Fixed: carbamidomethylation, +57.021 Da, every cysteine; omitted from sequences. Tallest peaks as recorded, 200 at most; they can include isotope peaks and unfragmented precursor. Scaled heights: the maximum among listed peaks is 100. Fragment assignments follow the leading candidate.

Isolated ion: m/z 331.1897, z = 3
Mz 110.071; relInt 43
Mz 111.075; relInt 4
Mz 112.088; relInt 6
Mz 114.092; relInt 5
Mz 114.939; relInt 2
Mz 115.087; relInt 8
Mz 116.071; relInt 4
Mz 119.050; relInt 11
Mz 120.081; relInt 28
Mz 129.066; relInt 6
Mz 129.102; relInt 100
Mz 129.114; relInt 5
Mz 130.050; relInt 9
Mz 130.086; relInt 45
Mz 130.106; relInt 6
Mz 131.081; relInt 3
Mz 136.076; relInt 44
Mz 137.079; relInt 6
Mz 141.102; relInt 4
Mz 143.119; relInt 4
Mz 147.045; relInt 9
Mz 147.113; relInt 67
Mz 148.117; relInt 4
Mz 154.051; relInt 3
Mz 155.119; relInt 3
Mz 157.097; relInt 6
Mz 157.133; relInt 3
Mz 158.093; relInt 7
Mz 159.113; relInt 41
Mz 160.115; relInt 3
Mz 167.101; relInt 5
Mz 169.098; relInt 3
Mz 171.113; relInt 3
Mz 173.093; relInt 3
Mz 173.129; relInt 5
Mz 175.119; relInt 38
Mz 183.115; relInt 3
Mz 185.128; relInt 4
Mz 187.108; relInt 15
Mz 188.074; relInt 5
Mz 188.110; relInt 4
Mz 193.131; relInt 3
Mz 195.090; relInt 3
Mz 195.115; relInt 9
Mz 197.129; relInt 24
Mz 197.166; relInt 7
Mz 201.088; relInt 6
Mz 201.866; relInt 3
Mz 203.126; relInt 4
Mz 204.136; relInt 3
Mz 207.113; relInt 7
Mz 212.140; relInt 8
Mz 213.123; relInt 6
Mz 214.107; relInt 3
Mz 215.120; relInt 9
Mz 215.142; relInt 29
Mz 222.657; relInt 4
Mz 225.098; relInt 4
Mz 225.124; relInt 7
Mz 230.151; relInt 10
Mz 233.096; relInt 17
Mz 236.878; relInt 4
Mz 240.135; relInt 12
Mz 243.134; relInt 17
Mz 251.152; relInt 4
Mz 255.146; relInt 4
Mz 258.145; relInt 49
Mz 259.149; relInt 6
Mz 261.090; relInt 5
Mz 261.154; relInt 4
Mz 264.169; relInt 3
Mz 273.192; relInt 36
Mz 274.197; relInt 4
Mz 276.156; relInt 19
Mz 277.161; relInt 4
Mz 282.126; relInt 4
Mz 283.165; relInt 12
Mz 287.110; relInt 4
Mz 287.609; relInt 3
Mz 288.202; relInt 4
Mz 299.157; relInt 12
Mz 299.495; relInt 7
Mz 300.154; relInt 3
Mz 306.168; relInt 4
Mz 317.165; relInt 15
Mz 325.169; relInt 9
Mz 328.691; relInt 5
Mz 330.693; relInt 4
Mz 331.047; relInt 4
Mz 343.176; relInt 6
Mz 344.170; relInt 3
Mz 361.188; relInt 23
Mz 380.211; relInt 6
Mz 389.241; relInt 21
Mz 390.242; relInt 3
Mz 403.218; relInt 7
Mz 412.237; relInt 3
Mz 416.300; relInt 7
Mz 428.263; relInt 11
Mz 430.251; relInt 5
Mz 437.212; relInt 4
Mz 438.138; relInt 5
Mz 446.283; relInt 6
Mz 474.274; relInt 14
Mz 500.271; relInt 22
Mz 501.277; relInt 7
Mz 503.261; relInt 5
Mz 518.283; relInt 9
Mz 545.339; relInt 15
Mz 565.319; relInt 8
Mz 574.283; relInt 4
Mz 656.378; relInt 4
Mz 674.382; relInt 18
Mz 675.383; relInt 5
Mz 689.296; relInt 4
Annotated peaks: 147.113 (y1), 276.156 (y2), 389.241 (y3), 518.283 (y4), 230.151 (b2), 361.188 (b3), 474.274 (b4), 129.102 (y1-H2O), 130.086 (y1-NH3), 258.145 (y2-H2O), 500.271 (y4-H2O), 212.140 (b2-H2O), 213.123 (b2-NH3), 343.176 (b3-H2O), 446.283 (a4), 148.117 (y1 isotope), 259.149 (y2-H2O isotope), 277.161 (y2 isotope), 390.242 (y3 isotope), 501.277 (y4-H2O isotope)
Best match: KTMLELEK - 99%
Cleavages seen: 6 of 7
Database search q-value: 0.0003
Protein's organism: Oryctolagus cuniculus
Residues whose order the peaks leave open: K1-T2

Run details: This sample is of Oryctolagus cuniculus origin. Sample details: material: brain-derived extracellular vesicles. Proteolysis: trypsin. Recorded on Orbitrap Exploris 240.